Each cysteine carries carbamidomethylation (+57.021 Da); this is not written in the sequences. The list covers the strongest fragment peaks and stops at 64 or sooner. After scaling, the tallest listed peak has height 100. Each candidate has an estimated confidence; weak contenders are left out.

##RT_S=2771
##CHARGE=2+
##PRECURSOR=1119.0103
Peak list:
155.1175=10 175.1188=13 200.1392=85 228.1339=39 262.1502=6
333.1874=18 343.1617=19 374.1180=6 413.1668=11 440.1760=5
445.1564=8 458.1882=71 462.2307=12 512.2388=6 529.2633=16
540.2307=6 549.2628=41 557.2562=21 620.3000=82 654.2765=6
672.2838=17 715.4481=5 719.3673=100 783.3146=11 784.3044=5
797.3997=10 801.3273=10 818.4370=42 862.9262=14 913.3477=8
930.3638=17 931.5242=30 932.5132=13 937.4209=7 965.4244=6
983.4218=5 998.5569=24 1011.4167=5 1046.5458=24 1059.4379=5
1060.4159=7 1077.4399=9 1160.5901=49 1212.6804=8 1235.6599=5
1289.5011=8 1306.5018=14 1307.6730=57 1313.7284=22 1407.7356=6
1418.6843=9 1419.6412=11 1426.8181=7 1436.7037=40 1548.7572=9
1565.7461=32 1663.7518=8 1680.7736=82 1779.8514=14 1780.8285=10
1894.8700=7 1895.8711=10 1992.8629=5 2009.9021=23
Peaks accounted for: none made
Best hit: not identified

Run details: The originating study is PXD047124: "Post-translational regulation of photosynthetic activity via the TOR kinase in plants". Species: Nicotiana benthamiana. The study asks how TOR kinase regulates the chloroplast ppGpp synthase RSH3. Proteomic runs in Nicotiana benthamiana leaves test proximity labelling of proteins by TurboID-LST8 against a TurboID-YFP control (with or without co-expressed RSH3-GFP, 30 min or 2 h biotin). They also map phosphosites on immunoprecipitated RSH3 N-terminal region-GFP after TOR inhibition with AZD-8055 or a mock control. Sample details: material: leaf; treatment: biotin labelling; extract: streptavidin enrichment of biotinylated proteins. Digest: trypsin. Data were collected with HCD fragmentation on Q Exactive.